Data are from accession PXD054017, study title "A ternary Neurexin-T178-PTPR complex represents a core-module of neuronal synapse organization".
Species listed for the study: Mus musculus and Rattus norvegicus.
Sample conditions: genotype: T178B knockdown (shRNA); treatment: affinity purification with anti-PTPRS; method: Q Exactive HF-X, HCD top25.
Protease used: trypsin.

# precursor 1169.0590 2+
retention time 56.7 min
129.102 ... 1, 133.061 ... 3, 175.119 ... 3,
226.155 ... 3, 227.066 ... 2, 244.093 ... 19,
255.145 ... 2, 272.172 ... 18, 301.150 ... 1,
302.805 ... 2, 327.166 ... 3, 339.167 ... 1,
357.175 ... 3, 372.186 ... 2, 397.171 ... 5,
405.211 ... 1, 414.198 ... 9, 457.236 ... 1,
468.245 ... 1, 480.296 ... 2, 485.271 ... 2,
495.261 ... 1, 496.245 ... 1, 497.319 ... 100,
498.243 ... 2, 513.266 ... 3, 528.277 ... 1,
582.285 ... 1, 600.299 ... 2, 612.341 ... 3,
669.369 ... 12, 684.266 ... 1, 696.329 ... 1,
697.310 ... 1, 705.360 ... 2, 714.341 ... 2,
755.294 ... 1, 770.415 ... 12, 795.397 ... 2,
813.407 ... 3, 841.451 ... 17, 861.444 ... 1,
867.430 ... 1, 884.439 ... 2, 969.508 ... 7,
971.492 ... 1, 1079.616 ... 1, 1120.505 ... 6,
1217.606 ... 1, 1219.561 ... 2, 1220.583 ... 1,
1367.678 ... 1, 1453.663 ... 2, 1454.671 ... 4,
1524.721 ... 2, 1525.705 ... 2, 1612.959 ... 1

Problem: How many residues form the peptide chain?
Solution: Its length is 23 residues.

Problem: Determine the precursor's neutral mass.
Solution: 2336.103 Da = 2 × (m/z − 1.00728).

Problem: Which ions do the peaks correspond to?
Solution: y1 = 175.119 | int. PK = 226.155 | b2-NH3 = 227.066 | b2 = 244.093 | y2-NH3 = 255.145 | y2 = 272.172 | int. QAT = 301.150 | b3-H2O = 339.167 | b3 = 357.175 | b4-NH3 = 397.171 | int. VASF = 405.211 | b4 = 414.198 | y4-NH3 = 480.296 | a5 = 485.271 | b5-H2O = 495.261 | b5-NH3 = 496.245 | y4 = 497.319 | b5 = 513.266 | b6-H2O = 582.285 | b6 = 600.299 | y5 = 612.341 | y6 = 669.369 | b8-H2O = 696.329 | b8-NH3 = 697.310 | b8 = 714.341 | y7 = 770.415 | b9-H2O = 795.397 | b9 = 813.407 | y8 = 841.451 | b10-NH3 = 867.430 | b10 = 884.439 | y9 = 969.508 | y10 = 1120.505 | b13 = 1217.606 | y11 = 1219.561 | y13 = 1453.663 | y14 = 1524.721

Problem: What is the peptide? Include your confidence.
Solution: DQIGVSGGVASFVC[Trioxidation]QATGDPKPR
Probability: 90%